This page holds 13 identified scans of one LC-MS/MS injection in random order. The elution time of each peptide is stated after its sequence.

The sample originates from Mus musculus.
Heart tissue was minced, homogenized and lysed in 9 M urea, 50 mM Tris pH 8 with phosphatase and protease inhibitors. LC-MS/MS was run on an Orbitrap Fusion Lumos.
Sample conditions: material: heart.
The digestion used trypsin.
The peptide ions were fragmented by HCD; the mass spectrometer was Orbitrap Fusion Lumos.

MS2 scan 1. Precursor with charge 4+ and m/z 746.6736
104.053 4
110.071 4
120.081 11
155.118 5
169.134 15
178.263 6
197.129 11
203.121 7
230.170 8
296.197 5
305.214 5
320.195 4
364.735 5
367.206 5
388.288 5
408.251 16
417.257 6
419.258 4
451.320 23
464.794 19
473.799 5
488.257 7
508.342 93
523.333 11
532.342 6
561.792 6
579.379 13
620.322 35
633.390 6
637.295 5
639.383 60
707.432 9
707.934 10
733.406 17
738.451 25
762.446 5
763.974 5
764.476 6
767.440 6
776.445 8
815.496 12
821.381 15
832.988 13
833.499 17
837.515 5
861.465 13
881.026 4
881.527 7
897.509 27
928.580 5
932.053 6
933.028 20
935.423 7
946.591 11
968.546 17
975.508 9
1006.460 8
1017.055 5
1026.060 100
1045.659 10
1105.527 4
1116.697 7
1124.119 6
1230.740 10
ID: [TMTpro]-EADIQNFTSFISK[TMTpro]DSIQK[TMTpro]
How sure: 0.99
Fragment matches: y1 +K[TMTpro] at 451.320 | y2 +Q at 579.379 | y7(2+) at 707.432 | y8(2+) +I at 763.974 | y9(2+) +F at 837.515 | y10(2+) +S at 881.026 | b3 +[TMTpro]-EAD at 620.322 | b4 +I at 733.406 | b5 +Q at 861.465 | b6 +N at 975.508 | Imm-F at 120.081 | tag ion at 305.214 | y7(2+)+i at 707.934 | y8(2+)+i at 764.476 | y10(2+)+i at 881.527
Recorded at 87.2 min

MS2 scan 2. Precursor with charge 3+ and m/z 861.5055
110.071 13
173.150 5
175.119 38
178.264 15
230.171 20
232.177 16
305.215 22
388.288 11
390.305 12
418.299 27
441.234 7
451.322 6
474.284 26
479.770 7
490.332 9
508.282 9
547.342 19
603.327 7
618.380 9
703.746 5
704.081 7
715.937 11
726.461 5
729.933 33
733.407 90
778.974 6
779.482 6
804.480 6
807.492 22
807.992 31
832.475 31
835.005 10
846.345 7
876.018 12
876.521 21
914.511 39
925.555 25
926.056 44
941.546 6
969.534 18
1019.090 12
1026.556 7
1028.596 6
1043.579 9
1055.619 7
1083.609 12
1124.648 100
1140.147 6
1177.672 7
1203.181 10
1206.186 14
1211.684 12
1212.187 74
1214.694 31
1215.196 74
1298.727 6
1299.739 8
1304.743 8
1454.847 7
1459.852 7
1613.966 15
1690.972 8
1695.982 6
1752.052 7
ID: [TMTpro]-LEADVHGK[TMTpro]PLPTIEWLR
How sure: 0.99
Fragment matches: y1 +R at 175.119 | y3 +WL at 474.284 | y4 +E at 603.327 | y7 +PTI at 914.511 | y9 +PL at 1124.648 | y10(2+) +K[TMTpro] at 778.974 | y11 +G at 1613.966 | y11(2+) at 807.492 | y12(2+) +H at 876.018 | y13(2+) +V at 925.555 | b1 +[TMTpro]-L at 418.299 | b2 +E at 547.342 | b3 +A at 618.380 | b4 +D at 733.407 | b5 +V at 832.475 | b6 +H at 969.534 | b7 +G at 1026.556 | b8(2+) +K[TMTpro] at 729.933 | b10(2+) +PL at 835.005 | a1 at 390.305 | a5 at 804.480 | a6 at 941.546 | internal PTIE at 441.234 | internal GK[TMTpro] at 490.332 | internal VHGK[TMTpro] at 726.461 | Imm-H at 110.071 | tag ion at 305.215 | y10(2+)+i at 779.482 | y11(2+)+i at 807.992 | y12(2+)+i at 876.521 | y13(2+)+i at 926.056
Recorded at 77.9 min

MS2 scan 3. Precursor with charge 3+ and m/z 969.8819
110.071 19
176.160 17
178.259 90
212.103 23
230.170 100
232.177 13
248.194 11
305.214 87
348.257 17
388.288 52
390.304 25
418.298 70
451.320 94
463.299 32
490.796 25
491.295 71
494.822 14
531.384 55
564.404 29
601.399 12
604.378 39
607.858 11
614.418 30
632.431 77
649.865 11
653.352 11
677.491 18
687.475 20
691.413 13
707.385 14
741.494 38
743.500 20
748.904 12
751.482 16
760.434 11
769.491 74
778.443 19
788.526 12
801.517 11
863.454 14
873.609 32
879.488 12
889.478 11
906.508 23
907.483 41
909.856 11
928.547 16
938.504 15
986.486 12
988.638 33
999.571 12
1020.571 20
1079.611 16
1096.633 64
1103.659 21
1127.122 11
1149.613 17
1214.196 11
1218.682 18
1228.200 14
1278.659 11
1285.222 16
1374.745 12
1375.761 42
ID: [TMTpro]-WLSSEIEETK[TMTpro]PAK[TMTpro]TVNY
How sure: 0.99
Fragment matches: y5 at 928.547 | y7 +PA at 1096.633 | b1 +[TMTpro]-W at 491.295 | b2 +L at 604.378 | b3 +S at 691.413 | b4 +S at 778.443 | b5 +E at 907.483 | b6 +I at 1020.571 | b7 +E at 1149.613 | b8 +E at 1278.659 | b10(2+) +TK[TMTpro] at 906.508 | y7-17 at 1079.611 | b4-18 at 760.434 | b5-18 at 889.478 | a1 at 463.299 | a5 at 879.488 | internal K[TMTpro]PA at 601.399 | internal PAK[TMTpro]TV at 801.517 | tag ion at 305.214
Recorded at 73.6 min

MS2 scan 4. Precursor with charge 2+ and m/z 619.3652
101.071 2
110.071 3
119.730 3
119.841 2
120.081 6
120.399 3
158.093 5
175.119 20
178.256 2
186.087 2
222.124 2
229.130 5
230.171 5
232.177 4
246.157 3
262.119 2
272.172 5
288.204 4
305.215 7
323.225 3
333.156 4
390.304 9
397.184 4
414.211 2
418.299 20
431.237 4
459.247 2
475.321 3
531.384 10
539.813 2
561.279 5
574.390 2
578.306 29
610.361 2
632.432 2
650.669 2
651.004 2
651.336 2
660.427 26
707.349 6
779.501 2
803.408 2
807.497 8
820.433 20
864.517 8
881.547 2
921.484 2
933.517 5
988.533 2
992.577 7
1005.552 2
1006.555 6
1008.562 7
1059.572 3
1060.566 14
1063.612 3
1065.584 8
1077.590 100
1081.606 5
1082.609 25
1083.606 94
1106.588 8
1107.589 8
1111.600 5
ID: [TMTpro]-IIEFGQAR
How sure: 0.99
Fragment matches: y1 +R at 175.119 | y2 +A at 246.157 | y4 +GQ at 431.237 | y5 +F at 578.306 | y6 +E at 707.349 | y7 +I at 820.433 | b1 +[TMTpro]-I at 418.299 | b2 +I at 531.384 | b3 +E at 660.427 | b4 +F at 807.497 | b5 +G at 864.517 | b6 +Q at 992.577 | b7 +A at 1063.612 | y1-17 at 158.093 | y2-17 at 229.130 | y4-17 at 414.211 | y5-17 at 561.279 | y7-17 at 803.408 | a1 at 390.304 | a3 at 632.432 | a4 at 779.501 | parent-18(2+) at 610.361 | internal FGQ at 333.156 | Imm-Q at 101.071 | Imm-F at 120.081 | tag ion at 305.215
Recorded at 56.1 min

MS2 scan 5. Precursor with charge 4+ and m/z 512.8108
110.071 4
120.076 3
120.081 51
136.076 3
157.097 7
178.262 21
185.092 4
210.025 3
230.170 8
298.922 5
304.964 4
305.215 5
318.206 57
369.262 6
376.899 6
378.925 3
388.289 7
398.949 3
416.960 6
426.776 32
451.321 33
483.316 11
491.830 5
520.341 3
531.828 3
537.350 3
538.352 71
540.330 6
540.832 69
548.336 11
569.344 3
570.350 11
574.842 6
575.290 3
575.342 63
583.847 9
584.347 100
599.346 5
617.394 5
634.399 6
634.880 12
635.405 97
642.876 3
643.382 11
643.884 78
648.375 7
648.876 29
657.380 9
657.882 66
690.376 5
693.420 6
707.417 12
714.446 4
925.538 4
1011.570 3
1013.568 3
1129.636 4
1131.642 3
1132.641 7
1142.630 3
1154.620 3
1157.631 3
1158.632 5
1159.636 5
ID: [TMTpro]-K[TMTpro]DIDSFVPSK[TMTpro]
How sure: 0.99
Fragment matches: y1 +K[TMTpro] at 451.321 | y2 +S at 538.352 | y3 +P at 635.405 | y3(2+) at 318.206 | b1(2+) +[TMTpro]-K[TMTpro] at 369.262 | b2(2+) +D at 426.776 | b3(2+) +I at 483.316 | b4(2+) +D at 540.832 | b5(2+) +S at 584.347 | b6(2+) +F at 657.882 | b7(2+) +V at 707.417 | y2-18 at 520.341 | y3-18 at 617.394 | b4-18(2+) at 531.828 | b5-18(2+) at 575.342 | b6-18(2+) at 648.876 | internal PS-28 at 157.097 | internal PS at 185.092 | Imm-F at 120.081 | tag ion at 305.215
Recorded at 57.7 min

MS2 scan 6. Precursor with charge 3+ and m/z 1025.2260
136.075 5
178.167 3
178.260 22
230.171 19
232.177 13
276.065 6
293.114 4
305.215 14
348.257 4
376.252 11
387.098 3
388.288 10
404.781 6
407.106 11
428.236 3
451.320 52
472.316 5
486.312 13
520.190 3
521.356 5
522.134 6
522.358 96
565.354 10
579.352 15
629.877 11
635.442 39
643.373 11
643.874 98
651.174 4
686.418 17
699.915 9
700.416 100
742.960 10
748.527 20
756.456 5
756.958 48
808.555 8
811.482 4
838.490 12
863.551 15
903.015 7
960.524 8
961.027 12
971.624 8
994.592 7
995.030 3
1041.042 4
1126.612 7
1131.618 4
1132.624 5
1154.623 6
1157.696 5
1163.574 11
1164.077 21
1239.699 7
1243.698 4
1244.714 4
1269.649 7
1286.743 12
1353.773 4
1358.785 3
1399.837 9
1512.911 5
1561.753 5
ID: [TMTpro]-AK[TMTpro]YWELIYEDC[Carbamidomethyl]MDLIAK[TMTpro]
How sure: 0.99
Fragment matches: y1 +K[TMTpro] at 451.320 | y2 +A at 522.358 | y3 +I at 635.442 | y4 +L at 748.527 | y5 +D at 863.551 | y6 +M at 994.592 | y7 +C[Carbamidomethyl] at 1154.623 | y8 +D at 1269.649 | y10 +YE at 1561.753 | b1 +[TMTpro]-A at 376.252 | b2 +K[TMTpro] at 808.555 | b2(2+) at 404.781 | b3 +Y at 971.624 | b3(2+) at 486.312 | b4 +W at 1157.696 | b4(2+) at 579.352 | b5 +E at 1286.743 | b5(2+) at 643.874 | b6 +L at 1399.837 | b6(2+) at 700.416 | b7 +I at 1512.911 | b7(2+) at 756.958 | b8(2+) +Y at 838.490 | b9(2+) +E at 903.015 | b10(2+) +D at 960.524 | b13(2+) +C[Carbamidomethyl]MD at 1163.574 | a1 at 348.257 | internal DC[Carbamidomethyl] at 276.065 | internal YE at 293.114 | internal DC[Carbamidomethyl]M at 407.106 | internal C[Carbamidomethyl]MDL at 520.190 | internal DC[Carbamidomethyl]MD at 522.134 | Imm-Y at 136.075 | tag ion at 305.215 | b10(2+)+i at 961.027 | b13(2+)+i at 1164.077
Recorded at 107.3 min

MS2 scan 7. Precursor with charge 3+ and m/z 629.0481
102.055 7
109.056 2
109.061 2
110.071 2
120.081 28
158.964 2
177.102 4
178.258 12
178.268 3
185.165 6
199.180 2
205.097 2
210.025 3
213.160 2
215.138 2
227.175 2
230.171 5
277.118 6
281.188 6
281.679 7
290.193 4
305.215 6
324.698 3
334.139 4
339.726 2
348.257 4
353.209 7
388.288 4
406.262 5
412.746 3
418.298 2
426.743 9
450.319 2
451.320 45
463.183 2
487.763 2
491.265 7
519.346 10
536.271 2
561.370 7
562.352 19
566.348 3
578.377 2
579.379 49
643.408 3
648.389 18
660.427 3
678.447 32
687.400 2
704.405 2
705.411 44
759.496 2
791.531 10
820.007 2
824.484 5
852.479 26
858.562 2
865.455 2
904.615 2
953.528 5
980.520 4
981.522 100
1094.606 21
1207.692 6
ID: [TMTpro]-TIEGFEILVQK[TMTpro]
How sure: 0.99
Fragment matches: y1 +K[TMTpro] at 451.320 | y2 +Q at 579.379 | y2(2+) at 290.193 | y3 +V at 678.447 | y3(2+) at 339.726 | y4 +L at 791.531 | y5 +I at 904.615 | b1 +[TMTpro]-T at 406.262 | b2 +I at 519.346 | b3 +E at 648.389 | b4 +G at 705.411 | b5 +F at 852.479 | b6 +E at 981.522 | b7 +I at 1094.606 | b8 +L at 1207.692 | y2-18 at 561.370 | y2-17 at 562.352 | y2-17(2+) at 281.679 | b4-18 at 687.400 | a5 at 824.484 | a6 at 953.528 | internal GF-28 at 177.102 | internal LV-28 at 185.165 | internal IL-28 at 199.180 | internal GF at 205.097 | internal LV at 213.160 | internal IL at 227.175 | internal FE at 277.118 | internal EGF at 334.139 | internal EGFE at 463.183 | Imm-E at 102.055 | Imm-F at 120.081 | tag ion at 305.215
Recorded at 91.4 min

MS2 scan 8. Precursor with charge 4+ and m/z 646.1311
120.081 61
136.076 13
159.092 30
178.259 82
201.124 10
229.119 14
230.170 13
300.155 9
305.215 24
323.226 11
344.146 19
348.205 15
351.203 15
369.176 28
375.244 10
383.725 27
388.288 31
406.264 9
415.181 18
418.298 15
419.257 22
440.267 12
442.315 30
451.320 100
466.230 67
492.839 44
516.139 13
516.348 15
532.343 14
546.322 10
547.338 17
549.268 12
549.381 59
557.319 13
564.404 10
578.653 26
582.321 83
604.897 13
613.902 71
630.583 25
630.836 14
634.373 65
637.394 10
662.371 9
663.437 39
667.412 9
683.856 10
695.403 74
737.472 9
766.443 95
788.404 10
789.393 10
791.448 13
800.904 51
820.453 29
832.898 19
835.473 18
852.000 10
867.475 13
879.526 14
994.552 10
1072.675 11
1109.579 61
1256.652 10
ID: [TMTpro]-NYIALDDFVELTK[TMTpro]K[TMTpro]
How sure: 0.99
Fragment matches: y1 +K[TMTpro] at 451.320 | y2(2+) +K[TMTpro] at 442.315 | y3(2+) +T at 492.839 | y4(2+) +L at 549.381 | y5(2+) +E at 613.902 | y6(2+) +V at 663.437 | y9(2+) +DDF at 852.000 | b1 +[TMTpro]-N at 419.257 | b2 +Y at 582.321 | b3 +I at 695.403 | b4 +A at 766.443 | b5 +L at 879.526 | b6 +D at 994.552 | b7 +D at 1109.579 | b8 +F at 1256.652 | y5-18(2+) at 604.897 | internal LD-28 at 201.124 | internal LD at 229.119 | internal ALD at 300.155 | internal LDD at 344.146 | internal ALDD at 415.181 | Imm-F at 120.081 | Imm-Y at 136.076 | tag ion at 305.215
Recorded at 96.3 min

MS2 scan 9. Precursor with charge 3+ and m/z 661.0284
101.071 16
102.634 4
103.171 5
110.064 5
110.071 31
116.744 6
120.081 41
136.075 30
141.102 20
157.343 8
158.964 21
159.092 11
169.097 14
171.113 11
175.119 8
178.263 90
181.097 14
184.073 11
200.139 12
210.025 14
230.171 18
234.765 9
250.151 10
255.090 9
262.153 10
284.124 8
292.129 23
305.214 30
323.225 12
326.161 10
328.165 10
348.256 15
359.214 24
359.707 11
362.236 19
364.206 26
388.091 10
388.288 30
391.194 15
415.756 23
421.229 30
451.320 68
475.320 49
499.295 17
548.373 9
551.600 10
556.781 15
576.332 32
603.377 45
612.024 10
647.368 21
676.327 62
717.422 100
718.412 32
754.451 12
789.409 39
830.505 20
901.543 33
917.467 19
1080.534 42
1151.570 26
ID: [TMTpro]-GLQNLAYQLGLDESR
How sure: 0.99
Fragment matches: y1 +R at 175.119 | y2 +S at 262.153 | y3 +E at 391.194 | y6 +GLD at 676.327 | y7 +L at 789.409 | y8 +Q at 917.467 | y9 +Y at 1080.534 | y10 +A at 1151.570 | b1 +[TMTpro]-G at 362.236 | b2 +L at 475.320 | b3 +Q at 603.377 | b4 +N at 717.422 | b5 +L at 830.505 | b6 +A at 901.543 | Imm-Q at 101.071 | Imm-Y at 136.075 | tag ion at 305.214
Recorded at 88.4 min

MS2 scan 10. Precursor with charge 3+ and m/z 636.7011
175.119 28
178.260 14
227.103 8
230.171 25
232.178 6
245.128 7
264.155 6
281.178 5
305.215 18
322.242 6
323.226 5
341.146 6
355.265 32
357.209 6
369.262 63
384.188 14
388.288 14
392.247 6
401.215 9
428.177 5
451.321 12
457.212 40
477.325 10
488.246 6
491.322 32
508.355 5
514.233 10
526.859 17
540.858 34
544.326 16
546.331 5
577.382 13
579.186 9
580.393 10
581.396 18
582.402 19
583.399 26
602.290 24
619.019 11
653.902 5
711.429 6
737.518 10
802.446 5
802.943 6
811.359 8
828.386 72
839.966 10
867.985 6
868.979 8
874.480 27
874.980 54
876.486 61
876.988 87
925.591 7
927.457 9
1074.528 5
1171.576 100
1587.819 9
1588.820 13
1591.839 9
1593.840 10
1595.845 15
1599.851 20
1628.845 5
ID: [TMTpro]-K[TMTpro]PFVPENSPER
How sure: 0.99
Fragment matches: y1 +R at 175.119 | y3 +PE at 401.215 | y4 +S at 488.246 | y5 +N at 602.290 | y7 +PE at 828.386 | y8 +V at 927.457 | y9 +F at 1074.528 | y10 +P at 1171.576 | b1 +[TMTpro]-K[TMTpro] at 737.518 | b1(2+) at 369.262 | b3(2+) +PF at 491.322 | b4(2+) +V at 540.858 | b6(2+) +PE at 653.902 | y3-17 at 384.188 | y7-17 at 811.359 | internal PEN at 341.146 | internal PENS at 428.177 | tag ion at 305.215
Recorded at 37.5 min

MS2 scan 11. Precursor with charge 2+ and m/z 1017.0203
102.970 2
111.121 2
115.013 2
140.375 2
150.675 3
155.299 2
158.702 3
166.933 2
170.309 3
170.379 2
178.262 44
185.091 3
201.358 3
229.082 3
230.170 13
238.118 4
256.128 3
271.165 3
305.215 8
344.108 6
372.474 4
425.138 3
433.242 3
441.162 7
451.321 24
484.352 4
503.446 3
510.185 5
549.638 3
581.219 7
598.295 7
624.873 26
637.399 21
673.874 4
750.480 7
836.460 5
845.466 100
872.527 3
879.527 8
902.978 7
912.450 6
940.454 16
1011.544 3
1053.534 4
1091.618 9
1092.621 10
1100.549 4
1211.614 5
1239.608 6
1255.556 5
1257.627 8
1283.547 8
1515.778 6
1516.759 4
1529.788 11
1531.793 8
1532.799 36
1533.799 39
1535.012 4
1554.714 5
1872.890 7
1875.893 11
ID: [Acetyl]-ADDPSAADRNVEIWK[TMTpro]
How sure: 0.99
Fragment matches: y1 +K[TMTpro] at 451.321 | y2 +W at 637.399 | y3 +I at 750.480 | y4 +E at 879.527 | y7(2+) +RNV at 624.873 | y12(2+) at 845.466 | y13(2+) +D at 902.978 | b2 +[Acetyl]-AD at 229.082 | b3 +D at 344.108 | b4 +P at 441.162 | b12 at 1283.547 | y8-17(2+) at 673.874 | y12-18(2+) at 836.460 | b5-18 at 510.185 | b6-18 at 581.219 | a12 at 1255.556 | internal PS at 185.091 | internal PSA-18 at 238.118 | internal PSA at 256.128 | internal PSAADR at 598.295 | tag ion at 305.215
Recorded at 57.5 min

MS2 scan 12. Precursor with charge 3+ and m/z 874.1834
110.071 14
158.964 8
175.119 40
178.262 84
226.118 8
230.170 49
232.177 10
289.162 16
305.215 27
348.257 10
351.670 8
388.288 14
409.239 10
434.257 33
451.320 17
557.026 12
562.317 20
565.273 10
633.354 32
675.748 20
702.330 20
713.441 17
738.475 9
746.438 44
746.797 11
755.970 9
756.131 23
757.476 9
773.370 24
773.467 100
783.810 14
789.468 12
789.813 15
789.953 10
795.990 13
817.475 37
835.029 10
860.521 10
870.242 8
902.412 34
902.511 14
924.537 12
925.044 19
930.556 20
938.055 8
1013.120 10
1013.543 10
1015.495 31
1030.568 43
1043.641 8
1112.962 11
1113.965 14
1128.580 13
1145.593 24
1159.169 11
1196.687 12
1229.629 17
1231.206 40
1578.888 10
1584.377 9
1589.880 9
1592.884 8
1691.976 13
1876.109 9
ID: [TMTpro]-EQAIALLK[TMTpro]DQEPGAFIIR
How sure: 0.99
Fragment matches: y1 +R at 175.119 | y7 at 773.467 | y8 +E at 902.511 | y9 +Q at 1030.568 | y10 +D at 1145.593 | y14(2+) at 938.055 | b1 +[TMTpro]-E at 434.257 | b2 +Q at 562.317 | b3 +A at 633.354 | b4 +I at 746.438 | b5 +A at 817.475 | b6 +L at 930.556 | b7 +L at 1043.641 | b8(2+) +K[TMTpro] at 738.475 | b9(2+) +D at 795.990 | b11(2+) +QE at 924.537 | y9-17 at 1013.543 | internal PGA at 226.118 | tag ion at 305.215 | b11(2+)+i at 925.044
Recorded at 89.4 min

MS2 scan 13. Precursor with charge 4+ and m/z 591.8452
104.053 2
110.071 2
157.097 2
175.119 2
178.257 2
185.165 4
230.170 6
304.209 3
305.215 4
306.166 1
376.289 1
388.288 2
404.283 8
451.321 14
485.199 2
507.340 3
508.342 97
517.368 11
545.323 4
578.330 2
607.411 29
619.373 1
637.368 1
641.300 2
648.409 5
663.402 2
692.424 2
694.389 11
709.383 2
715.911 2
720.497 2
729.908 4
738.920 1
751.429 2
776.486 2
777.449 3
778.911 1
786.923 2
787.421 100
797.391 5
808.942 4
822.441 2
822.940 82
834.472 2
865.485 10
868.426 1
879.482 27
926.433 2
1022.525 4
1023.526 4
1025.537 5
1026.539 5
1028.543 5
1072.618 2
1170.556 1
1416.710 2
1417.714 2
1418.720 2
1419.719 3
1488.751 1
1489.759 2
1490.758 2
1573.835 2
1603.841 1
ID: [TMTpro]-VLMEGVRPSNADALVGK[TMTpro]
How sure: 0.99
Fragment matches: y1 +K[TMTpro] at 451.321 | y2 +G at 508.342 | y3 +V at 607.411 | y3(2+) at 304.209 | y4 +L at 720.497 | b1 +[TMTpro]-V at 404.283 | b2 +L at 517.368 | b3 +M at 648.409 | b4 +E at 777.449 | b5 +G at 834.472 | b7(2+) +VR at 545.323 | b9(2+) +PS at 637.368 | b10(2+) +N at 694.389 | b11(2+) +A at 729.908 | b12 +D at 1573.835 | b12(2+) at 787.421 | b13(2+) +A at 822.940 | b14(2+) +L at 879.482 | b7-17 at 1072.618 | b12-17(2+) at 778.911 | a1 at 376.289 | internal GV at 157.097 | internal PSNAD at 485.199 | Imm-M at 104.053 | tag ion at 305.215
Recorded at 65.8 min